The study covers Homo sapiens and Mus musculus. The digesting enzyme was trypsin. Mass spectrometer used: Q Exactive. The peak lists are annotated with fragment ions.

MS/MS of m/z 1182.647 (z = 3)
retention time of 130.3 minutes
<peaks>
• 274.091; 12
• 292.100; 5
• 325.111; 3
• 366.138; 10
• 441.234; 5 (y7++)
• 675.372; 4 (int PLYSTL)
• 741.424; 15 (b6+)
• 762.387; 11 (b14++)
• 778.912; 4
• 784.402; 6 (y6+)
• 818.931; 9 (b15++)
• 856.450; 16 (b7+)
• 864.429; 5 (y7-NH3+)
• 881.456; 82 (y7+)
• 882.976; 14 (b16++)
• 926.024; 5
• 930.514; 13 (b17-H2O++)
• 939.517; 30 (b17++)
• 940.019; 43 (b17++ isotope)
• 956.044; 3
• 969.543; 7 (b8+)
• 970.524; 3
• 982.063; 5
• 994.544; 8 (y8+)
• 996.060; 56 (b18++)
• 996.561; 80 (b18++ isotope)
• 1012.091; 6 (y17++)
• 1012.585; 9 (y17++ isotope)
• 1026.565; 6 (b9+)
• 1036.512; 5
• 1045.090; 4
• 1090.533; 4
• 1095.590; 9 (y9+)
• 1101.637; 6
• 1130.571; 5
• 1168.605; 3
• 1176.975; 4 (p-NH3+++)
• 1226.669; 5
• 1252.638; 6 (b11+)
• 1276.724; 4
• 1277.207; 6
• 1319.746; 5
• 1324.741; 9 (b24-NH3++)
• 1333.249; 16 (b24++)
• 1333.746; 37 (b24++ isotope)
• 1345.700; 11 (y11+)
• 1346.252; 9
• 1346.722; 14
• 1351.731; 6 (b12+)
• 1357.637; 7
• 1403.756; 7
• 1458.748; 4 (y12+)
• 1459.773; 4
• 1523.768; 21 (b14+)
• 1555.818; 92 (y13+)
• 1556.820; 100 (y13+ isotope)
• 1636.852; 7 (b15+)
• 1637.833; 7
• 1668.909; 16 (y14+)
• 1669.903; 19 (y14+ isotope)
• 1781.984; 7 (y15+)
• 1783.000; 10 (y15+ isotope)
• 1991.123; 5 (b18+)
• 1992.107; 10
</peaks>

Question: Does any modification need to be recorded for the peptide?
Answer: No, nothing to report.

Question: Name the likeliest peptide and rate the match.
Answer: IKREVDDLGPEVGDIKIIPLYSTLPPQQQQR
ID confidence: confident, 99%